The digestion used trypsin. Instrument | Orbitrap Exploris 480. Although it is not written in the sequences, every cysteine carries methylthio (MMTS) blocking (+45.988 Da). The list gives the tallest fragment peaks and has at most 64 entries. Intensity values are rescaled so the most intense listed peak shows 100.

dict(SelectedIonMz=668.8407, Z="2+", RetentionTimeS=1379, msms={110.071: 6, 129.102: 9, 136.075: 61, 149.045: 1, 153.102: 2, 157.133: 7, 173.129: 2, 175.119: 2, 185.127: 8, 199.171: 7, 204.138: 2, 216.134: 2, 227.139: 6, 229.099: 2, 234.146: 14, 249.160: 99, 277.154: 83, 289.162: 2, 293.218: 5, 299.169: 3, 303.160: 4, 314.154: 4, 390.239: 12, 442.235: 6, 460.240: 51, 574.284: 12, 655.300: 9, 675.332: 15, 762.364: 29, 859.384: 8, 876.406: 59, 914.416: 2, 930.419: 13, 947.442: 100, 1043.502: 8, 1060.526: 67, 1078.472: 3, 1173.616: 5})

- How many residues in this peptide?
  Its length is 12 residues.

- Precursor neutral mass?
  1335.667 Da, which is the difference m/z − 1.00728 multiplied by 2.

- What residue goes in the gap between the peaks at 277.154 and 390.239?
  The observed gap, 113.085, agrees with the residue mass of leucine or isoleucine (L/I), 113.084.

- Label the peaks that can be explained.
  234.146 is y2 +SK, 460.240 is y4 +PE, 574.284 is y5 +N, 675.332 is y6 +T, 762.364 is y7 +S, 876.406 is y8 +N, 947.442 is y9 +A, 1060.526 is y10 +I, 1173.616 is y11 +L, 277.154 is b2 +YL, 390.239 is b3 +I, 129.102 is y1-18, 216.134 is y2-18, 859.384 is y8-17, 930.419 is y9-17, 1043.502 is y10-17, 249.160 is a2, 157.133 is internal IA-28, 185.127 is internal IA, 299.169 is internal IAN, 136.075 is imm Y

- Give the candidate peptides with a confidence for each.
  1. YLIANSTNPESK (very high)

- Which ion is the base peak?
  The signal at m/z 947.442 is annotated y9: the last 9 residues (ANSTNPESK), charge 1+.

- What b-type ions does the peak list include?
  b2 and b3.

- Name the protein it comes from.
  Disintegrin and metalloproteinase domain-containing protein 17 (EOD39_11334, A0A444UP65, Acipenser ruthenus), residues 104 to 115 (other genes whose proteins hold it: 2).

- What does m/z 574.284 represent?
  Assignment for m/z 574.284: y5, i.e. the last 5 residues (NPESK), charge 1+.